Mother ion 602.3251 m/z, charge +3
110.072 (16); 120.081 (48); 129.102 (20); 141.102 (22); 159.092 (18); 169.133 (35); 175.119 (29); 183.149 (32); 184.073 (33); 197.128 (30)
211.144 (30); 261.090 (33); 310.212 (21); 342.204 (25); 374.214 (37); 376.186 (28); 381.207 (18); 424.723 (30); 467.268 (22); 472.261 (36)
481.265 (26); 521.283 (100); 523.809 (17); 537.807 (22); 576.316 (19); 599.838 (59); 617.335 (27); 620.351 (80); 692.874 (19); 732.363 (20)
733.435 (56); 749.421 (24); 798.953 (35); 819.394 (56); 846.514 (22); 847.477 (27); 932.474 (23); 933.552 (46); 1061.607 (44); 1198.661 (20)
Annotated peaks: Imm-F (120.081), a(2) (141.102), y(1) (175.119), b(5) (576.316), y(4) (617.335), y(5) (732.363), y(6) (819.394), y(7) (932.474)
Peptide call: APFFLPSLLSDAEK[GG]R - 0.90
Calculated mass: 1803.9519 Da
Mass error: +0.9 ppm
Intensity explained: 19%
Bonds covered: 6 of 14
Protein: WD repeat protein (A0A0F7SH90)
Residues: 774-788
Residues the ladder does not order: A1-L5, P6-L8, A12-K14
Further peaks fit a co-eluting peptide: LPVLWHQSLLVFAQR (3+), giving b(2) (211.144), b(3) (310.212), y(3) (374.214), y(4) (521.283), y(5) (620.351), y(6) (733.435), y(7) (846.514), y(8) (933.552), y(9) (1061.607), y(10) (1198.661)

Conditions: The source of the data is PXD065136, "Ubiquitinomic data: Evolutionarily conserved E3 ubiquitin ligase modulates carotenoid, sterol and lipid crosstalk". The sample is from Phaffia rhodozyma. Conditions of this sample: strain: CBS 6938; genotype: wild type; material: cells; time: 12 h culture; extract: K-ε-GG ubiquitin remnant peptide enrichment. enzyme=trypsin. The instrument in this experiment was Q Exactive HF-X; ions were fragmented by HCD.